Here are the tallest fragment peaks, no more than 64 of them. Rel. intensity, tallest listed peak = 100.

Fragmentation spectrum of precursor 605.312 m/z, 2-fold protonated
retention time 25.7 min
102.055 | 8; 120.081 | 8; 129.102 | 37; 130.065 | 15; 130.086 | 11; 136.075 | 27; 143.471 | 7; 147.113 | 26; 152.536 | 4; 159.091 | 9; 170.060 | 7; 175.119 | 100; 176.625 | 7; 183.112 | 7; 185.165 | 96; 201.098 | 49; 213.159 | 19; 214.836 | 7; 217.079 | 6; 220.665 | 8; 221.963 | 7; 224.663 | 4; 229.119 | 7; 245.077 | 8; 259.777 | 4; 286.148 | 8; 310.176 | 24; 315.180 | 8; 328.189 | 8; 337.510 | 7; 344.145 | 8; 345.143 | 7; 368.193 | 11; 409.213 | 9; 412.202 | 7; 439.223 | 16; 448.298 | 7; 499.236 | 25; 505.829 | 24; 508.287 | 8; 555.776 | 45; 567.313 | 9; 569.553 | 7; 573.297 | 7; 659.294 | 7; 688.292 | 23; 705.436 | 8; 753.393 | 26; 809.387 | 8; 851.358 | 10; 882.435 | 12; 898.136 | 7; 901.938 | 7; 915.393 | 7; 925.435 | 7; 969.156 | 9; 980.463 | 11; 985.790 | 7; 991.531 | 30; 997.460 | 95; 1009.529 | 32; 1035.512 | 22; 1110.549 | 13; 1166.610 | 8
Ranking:
1. VLDEWKEYK: secure, 99%
Intensity explained: 50%
Cleavages seen: 8 of 8
Measured neutral mass: 1208.609 Da
Residues whose order the peaks leave open: none
Marked peaks:
- a2, 185.165
- y7, 997.460
- y8++, 555.776
- y1-H2O, 129.102
- Imm-Y, 136.075
- y1, 147.113
- y5, 753.393
- y7++, 499.236
- y2, 310.176
- b2, 213.159
- y3, 439.223
- y8, 1110.549
- y6, 882.435
- y1-NH3, 130.086
- y5-H2O++, 368.193
- Imm-W, 159.091
- y4, 567.313
- b3, 328.189
- WK internal, 315.180
- DE internal, 245.077
- Imm-E, 102.055
- LD internal, 229.119

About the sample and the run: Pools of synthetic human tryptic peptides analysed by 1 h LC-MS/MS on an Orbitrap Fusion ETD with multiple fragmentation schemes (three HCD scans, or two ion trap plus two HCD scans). Conditions of this sample: run type: standard. Fragmented using HCD. The peptides are synthetic standards.